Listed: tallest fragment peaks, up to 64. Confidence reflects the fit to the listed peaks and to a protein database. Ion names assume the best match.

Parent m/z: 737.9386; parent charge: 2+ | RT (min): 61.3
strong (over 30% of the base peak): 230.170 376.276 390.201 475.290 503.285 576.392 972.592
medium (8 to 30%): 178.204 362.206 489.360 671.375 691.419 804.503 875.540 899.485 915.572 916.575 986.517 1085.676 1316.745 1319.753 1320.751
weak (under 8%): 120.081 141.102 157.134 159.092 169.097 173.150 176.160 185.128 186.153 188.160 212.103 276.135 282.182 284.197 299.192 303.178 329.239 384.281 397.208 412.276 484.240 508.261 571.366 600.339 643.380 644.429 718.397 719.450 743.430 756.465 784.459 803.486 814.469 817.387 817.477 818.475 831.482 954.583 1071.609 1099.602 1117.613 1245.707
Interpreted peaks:
* 376.28 = y1
* 489.36 = y2
* 576.39 = y3
* 691.42 = y4
* 804.50 = y5
* 875.54 = y6
* 972.59 = y7
* 1085.68 = y8
* 390.20 = b1
* 503.29 = b2
* 600.34 = b3
* 671.38 = b4
* 784.46 = b5
* 899.49 = b6
* 986.52 = b7
* 1099.60 = b8
* 954.58 = y7-H2O
* 362.21 = a1
* 475.29 = a2
* 643.38 = a4
* 756.47 = a5
* 1071.61 = a8
* 141.10 = internal-PA-CO
* 157.13 = internal-AL-CO
* 169.10 = internal-PA
* 185.13 = internal-AL
* 282.18 = internal-IPA
* 397.21 = internal-PALD
* 484.24 = internal-PALDS
* 230.17 = cleaved tag
Leading candidate: [+229.1629]-C[+57.0215]IPALDSLK[+229.1629]
Chance of being right: 0.99
Other possibilities: nothing close
Formula: C60[13C]8H117N13[15N]2O18S | Monoisotopic mass: 1473.8631 Da | Mass error: -0.3 ppm | Explained intensity: 77% | Bonds covered: 8 of 8 | Protein: 60 kDa heat shock protein, mitochondrial (Hspd1, P63038) | Taxon: Mus musculus

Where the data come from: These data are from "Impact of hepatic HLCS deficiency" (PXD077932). Organism of origin: Mus musculus. Recorded for this sample: run type: fraction series; material: liver; genotype: Hlcs floxed; time: 24 h fasted; tmt mix: eGFP-injected control and iCre-injected Hlcs liver knockout; fraction: 4. Proteolysis was carried out with trypsin. Measured on Orbitrap Fusion Lumos (HCD).